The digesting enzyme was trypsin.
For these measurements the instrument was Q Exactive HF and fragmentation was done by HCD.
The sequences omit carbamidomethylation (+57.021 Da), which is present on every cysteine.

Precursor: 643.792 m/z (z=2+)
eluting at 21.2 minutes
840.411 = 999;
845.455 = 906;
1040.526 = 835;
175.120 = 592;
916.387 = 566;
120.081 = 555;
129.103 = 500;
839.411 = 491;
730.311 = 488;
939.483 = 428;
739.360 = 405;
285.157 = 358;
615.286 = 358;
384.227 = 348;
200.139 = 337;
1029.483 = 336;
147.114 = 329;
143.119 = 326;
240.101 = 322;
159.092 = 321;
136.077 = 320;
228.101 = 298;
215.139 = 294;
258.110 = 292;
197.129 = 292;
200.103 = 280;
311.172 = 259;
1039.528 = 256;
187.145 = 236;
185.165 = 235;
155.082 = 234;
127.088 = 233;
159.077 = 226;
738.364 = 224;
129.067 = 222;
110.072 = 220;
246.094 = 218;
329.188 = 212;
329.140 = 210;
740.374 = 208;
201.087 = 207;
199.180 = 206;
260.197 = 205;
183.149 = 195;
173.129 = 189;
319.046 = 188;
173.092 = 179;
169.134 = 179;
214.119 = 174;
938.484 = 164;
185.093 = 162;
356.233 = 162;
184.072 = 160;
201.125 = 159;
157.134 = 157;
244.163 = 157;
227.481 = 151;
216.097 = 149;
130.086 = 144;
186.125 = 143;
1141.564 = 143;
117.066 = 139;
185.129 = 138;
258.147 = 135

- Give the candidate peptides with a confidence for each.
  EQLWDYYNR (0.99)

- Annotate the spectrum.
  Imm-Y (136.077) | Imm-W (159.092) | y1 (175.120) | b2-H2O (240.101) | b2 (258.110) | y4 (615.286) | y5 (730.311) | y6 (916.387) | y7 (1029.483)

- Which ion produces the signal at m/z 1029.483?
  The signal at m/z 1029.483 corresponds to y7, namely the last 7 residues (LWDYYNR), charge 1+.

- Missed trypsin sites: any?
  Zero missed sites.